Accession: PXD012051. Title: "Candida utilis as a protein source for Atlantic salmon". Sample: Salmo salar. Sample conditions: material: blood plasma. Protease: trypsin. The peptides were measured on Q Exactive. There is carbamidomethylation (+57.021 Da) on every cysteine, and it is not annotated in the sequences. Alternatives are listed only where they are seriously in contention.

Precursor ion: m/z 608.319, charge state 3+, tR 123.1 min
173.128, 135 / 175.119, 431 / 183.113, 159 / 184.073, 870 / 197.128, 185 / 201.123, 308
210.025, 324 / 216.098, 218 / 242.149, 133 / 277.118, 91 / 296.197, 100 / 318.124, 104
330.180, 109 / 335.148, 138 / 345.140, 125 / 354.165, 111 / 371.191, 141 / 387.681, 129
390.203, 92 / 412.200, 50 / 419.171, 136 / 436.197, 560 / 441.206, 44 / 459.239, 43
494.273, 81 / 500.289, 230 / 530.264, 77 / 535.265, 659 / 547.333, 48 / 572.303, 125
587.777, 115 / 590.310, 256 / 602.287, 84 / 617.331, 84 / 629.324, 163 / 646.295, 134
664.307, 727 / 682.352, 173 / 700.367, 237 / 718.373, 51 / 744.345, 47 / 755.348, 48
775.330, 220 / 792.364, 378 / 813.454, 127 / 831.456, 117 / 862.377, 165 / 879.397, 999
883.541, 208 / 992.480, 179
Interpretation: QLEFVTLISQEVTCR (0.99)
Modified residues: only the fixed ones
Formula: C79H131N21O26S
Explained intensity: 66%
Protein: Uncharacterized protein (LOC106570873, A0ABM3CXL7)
Organism: Salmo salar
Observed mass: 1821.935 Da
Matched peaks:
879.40,y7
664.31,y5
535.27,y4
436.20,y3
175.12,y1
792.36,y6
201.12,VT internal
700.37,b6-18
216.10,SQ internal
992.48,y8
862.38,y7-17
183.11,VT-18 internal
371.19,b3
335.15,y2
419.17,y3-17
173.13,VT-28 internal
646.30,y5-18
242.15,b2
387.68,y6-18^2
813.45,b7-18
345.14,SQE internal
831.46,b7
354.17,b3-17
318.12,y2-17
390.20,LEF internal
277.12,EF internal
617.33,b5
718.37,b6